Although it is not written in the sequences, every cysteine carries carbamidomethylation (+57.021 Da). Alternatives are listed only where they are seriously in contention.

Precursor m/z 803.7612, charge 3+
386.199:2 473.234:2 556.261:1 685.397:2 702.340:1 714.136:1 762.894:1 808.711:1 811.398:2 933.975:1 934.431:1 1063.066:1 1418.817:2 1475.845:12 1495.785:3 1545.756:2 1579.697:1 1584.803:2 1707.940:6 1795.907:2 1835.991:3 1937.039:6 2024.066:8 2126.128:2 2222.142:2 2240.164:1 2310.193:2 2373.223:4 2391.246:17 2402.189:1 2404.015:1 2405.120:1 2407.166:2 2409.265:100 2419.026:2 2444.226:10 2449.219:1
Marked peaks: 685.397 [y7]; 1418.817 [y15]; 1475.845 [y16 +G]; 1707.940 [y18 +TM]; 1835.991 [y19 +Q]; 1937.039 [y20 +T]; 2024.066 [y21 +S]; 1063.066 [y22 2+ +T]; 2310.193 [y24 +AN]; 386.199 [b4]; 473.234 [b5 +S]; 702.340 [b7 +TQ]; 934.431 [b9 +TM]; 1795.907 [b19]; 933.975 [b20 2+ +A]; 2222.142 [y23-NH3]; 2409.265 [prec]
Shortlist: {"VANTSTQTMGPR[Dimethyl]PAAAAAAATPAVR": 0.35, "something unlisted": 0.65}
Neutral mass: 2408.262 Da

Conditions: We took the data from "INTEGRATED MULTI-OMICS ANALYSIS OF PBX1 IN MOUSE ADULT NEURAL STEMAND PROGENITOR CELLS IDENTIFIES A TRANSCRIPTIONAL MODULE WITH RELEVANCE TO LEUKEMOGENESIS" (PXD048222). This one is from Mus musculus. The peptides result from digestion with trypsin. The instrument in this experiment was timsTOF Pro 2. Multiply charged fragments may be listed at their singly charged m/z, since the data were charge-deconvoluted.